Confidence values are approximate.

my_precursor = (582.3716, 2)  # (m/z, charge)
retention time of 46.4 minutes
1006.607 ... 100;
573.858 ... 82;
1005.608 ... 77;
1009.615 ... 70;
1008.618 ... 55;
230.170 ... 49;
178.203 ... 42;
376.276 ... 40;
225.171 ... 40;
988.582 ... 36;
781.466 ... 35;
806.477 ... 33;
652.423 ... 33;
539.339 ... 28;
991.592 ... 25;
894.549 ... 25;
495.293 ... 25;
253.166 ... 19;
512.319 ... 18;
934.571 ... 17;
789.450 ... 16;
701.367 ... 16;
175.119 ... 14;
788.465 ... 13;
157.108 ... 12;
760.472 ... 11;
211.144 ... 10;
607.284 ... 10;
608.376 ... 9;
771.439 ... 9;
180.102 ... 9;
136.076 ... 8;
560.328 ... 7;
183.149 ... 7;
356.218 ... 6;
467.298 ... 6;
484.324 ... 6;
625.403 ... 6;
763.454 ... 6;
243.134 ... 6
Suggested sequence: RLIELYK[TMT6plex]
Match probability: 99%
Other candidates: none in contention
Modifications: a TMT 6/10/11-plex tag on K7 | Mass error: +0.8 ppm | Observed mass: 1162.729 Da | Order taken from the database: R1-L2
Fragment annotation:
- 376.276: y1 +K[TMT6plex]
- 539.339: y2 +Y
- 652.423: y3 +L
- 781.466: y4 +E
- 894.549: y5 +I
- 512.319: b4
- 625.403: b5 +L
- 788.465: b6 +Y
- 763.454: y4-H2O
- 253.166: b2-NH3
- 495.293: b4-NH3
- 608.376: b5-NH3
- 771.439: b6-NH3
- 484.324: a4
- 760.472: a6
- 573.858: p-NH3^2
- 356.218: internal LIE
- 136.076: immonium Y
- 230.170: whole tag

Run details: Species sampled: Mus musculus. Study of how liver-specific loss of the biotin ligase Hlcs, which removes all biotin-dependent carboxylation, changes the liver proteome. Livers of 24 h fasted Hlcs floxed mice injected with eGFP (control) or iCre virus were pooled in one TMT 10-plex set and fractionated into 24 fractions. Sample details: run type: fraction series; material: liver; genotype: Hlcs floxed; time: 24 h fasted; tmt mix: eGFP-injected control and iCre-injected Hlcs liver knockout; fraction: 3. The peptides result from digestion with trypsin. Fragment spectra were generated by HCD and measured on Orbitrap Fusion Lumos.